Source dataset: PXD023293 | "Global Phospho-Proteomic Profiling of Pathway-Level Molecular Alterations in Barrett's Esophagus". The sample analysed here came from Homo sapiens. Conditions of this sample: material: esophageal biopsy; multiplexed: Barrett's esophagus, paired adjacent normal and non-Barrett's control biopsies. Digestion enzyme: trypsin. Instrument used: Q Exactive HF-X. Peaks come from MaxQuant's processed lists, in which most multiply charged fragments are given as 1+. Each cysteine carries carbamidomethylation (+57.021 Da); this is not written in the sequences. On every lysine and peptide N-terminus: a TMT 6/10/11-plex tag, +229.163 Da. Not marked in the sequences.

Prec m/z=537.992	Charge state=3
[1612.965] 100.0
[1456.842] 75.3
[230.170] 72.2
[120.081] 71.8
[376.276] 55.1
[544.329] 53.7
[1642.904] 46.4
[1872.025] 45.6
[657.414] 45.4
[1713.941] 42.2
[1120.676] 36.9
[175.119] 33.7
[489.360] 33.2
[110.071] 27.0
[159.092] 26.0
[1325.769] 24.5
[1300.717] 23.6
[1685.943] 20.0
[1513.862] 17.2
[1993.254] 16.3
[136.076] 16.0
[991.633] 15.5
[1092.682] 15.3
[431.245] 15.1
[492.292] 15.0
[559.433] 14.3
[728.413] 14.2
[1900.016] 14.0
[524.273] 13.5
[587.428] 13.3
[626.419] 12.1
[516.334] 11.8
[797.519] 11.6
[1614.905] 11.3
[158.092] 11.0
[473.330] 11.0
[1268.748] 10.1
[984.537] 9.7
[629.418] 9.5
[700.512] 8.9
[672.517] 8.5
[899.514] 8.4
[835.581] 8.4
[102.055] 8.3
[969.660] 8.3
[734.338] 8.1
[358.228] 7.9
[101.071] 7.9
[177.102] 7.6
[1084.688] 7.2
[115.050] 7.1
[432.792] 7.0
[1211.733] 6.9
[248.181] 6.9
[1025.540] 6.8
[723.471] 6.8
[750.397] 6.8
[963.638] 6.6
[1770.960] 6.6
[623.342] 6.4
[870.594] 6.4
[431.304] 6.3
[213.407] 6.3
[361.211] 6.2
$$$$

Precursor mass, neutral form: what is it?
With 1.00728 as the proton mass, (m/z − 1.00728) × 3 = 1610.954 Da.

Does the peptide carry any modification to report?
No.

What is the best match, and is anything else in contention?
  KLYQEFGIR: 98%

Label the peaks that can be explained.
101.071 = immonium Q, 102.055 = immonium E, 120.081 = immonium F, 136.076 = immonium Y, 158.092 = y1-NH3, 175.119 = y1, 230.170 = whole tag, 492.292 = y4, 559.433 = a1, 587.428 = b1, 672.517 = a2, 700.512 = b2, 835.581 = a3, 963.638 = a4, 991.633 = b4, 1025.540 = y8, 1092.682 = a5, 1120.676 = b5

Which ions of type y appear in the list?
y1, y4 and y8.

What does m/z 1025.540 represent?
Identity of m/z 1025.540: y8 - the last 8 residues (LYQEFGIR), charge 1+.

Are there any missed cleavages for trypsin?
The missed-cleavage count is 1, with no cut after K1.

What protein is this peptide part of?
Mitochondrial carnitine/acylcarnitine carrier protein (SLC25A20, O43772), residues 158 to 166.